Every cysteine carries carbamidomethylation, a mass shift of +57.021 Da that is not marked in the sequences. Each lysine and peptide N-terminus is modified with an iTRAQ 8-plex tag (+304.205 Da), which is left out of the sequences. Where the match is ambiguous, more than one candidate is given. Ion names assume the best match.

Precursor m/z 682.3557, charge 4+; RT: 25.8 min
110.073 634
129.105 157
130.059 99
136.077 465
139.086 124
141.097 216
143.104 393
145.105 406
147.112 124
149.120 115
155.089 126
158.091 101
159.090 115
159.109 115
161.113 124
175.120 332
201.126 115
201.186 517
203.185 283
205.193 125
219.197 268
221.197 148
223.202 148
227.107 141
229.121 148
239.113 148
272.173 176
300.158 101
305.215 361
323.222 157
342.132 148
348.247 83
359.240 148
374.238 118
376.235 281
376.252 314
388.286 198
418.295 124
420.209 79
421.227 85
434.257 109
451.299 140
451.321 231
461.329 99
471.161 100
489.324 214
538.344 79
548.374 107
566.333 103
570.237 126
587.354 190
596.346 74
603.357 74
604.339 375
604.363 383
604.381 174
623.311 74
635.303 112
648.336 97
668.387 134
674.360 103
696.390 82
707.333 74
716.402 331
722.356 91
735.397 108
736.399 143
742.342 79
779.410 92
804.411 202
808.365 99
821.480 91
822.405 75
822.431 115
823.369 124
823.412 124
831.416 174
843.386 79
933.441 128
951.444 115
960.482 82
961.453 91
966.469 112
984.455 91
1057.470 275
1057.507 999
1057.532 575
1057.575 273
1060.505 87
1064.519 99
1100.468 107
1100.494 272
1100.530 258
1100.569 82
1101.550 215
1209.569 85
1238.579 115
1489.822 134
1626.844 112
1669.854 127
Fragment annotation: 110.07: H immonium | 136.08: Y immonium | 158.09: y1-17 | 175.12: y1 | 305.22: tag ion | 342.13: internal-PED | 359.24: y3 | 376.25: b1 | 570.24: internal-PEDEV | 587.35: y5 | 604.36: b3 | 716.40: y6 | 735.40: b4 | 736.40: y10-18(2+) | 804.41: b5-18 | 822.43: b5 | 831.42: y7 | 1057.51: y9 | 1100.53: b7 | 1489.82: y10 | 1626.84: y11 | 1669.85: b9
Sequence: ALDMSYDHKPEDEVELAR 90%
PTMs: only the fixed ones
Molecular formula: C104[13C]14H188N30[15N]2O39S
Calculated monoisotopic mass: 2725.3843 Da
Error: +3.5 ppm
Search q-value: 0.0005
From protein: protein-serine/threonine phosphatase (PPM1G, A0ABI7X5V2)
Residues: 336-353
Taxon: Felis catus
Precursor neutral mass: 2725.394 Da

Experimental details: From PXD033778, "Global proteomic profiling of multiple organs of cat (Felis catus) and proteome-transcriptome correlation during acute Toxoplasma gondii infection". Species sampled: Felis catus. The protein sample was treated with trypsin for digestion. The instrument in this experiment was TripleTOF 5600.